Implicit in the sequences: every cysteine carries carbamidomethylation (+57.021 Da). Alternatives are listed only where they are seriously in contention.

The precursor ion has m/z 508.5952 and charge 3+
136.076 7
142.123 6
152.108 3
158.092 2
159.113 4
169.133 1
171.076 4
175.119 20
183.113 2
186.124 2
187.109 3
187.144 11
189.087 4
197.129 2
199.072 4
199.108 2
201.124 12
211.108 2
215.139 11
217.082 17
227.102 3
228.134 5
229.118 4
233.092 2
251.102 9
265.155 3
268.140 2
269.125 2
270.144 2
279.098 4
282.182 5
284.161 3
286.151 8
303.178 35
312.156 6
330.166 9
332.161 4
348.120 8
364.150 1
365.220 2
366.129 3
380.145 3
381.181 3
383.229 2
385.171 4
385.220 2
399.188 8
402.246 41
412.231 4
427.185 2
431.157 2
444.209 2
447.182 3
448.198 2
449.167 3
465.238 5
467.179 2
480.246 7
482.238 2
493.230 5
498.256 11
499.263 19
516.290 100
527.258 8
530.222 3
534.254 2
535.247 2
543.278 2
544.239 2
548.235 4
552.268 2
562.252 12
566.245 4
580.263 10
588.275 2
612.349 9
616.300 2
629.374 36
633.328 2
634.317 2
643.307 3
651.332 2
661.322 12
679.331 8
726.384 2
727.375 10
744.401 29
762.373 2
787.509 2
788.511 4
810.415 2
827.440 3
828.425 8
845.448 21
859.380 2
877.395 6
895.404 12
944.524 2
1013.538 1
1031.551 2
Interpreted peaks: 516.29 (y4); 402.25 (y3); 629.37 (y5); 303.18 (y2); 744.40 (y6); 845.45 (y7); 175.12 (y1); 499.26 (y4-NH3); 217.08 (internal TN[+0.9840]); 661.32 (b6-H2O); 562.25 (b5-H2O); 201.12 (internal VT); 895.40 (b8); 187.14 (a2); 215.14 (b2); 727.38 (y6-NH3); 580.26 (b5); 330.17 (b3); 612.35 (y5-NH3); 251.10 (internal YS); 828.43 (y7-NH3); 348.12 (internal N[+0.9840]YS-H2O); 286.15 (y2-NH3); 679.33 (b6); 136.08 (imm Y); 877.40 (b8-H2O); 312.16 (b3-H2O); 228.13 (internal LN); 493.23 (b4); 465.24 (a4); 279.10 (internal N[+0.9840]Y); 189.09 (internal TN[+0.9840]-CO); 159.11 (internal SV-CO); 229.12 (internal DL); 199.07 (internal TN[+0.9840]-H2O); 380.15 (internal TN[+0.9840]Y); 187.11 (internal SV); 827.44 (y7-H2O); 366.13 (internal N[+0.9840]YS); 444.21 (internal TDLN); 944.52 (y8); 385.22 (y3-NH3); 762.37 (b7-H2O); 552.27 (a5); 197.13 (b2-H2O); 651.33 (a6); 183.11 (internal VT-H2O); 233.09 (internal YS-H2O); 1031.55 (y9); 467.18 (internal TN[+0.9840]YS); 158.09 (y1-NH3); 726.38 (y6-H2O); 1013.54 (y9-H2O)
Candidates:
- LTN[+0.9840]YSVTDLNVQR	near certain, 99%
Mods: deamidation on N3
Molecular formula: C65H106N18O24
Calculated mass: 1522.7627 Da
Protein match: Interferon gamma (IFNG, P01579)
Position in protein: 118-130
Protein's organism: Homo sapiens
Neutral mass: 1522.764 Da

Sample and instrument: Sample source (organism): Homo sapiens. Digestion of the proteins employed trypsin. Dissociation method: HCD.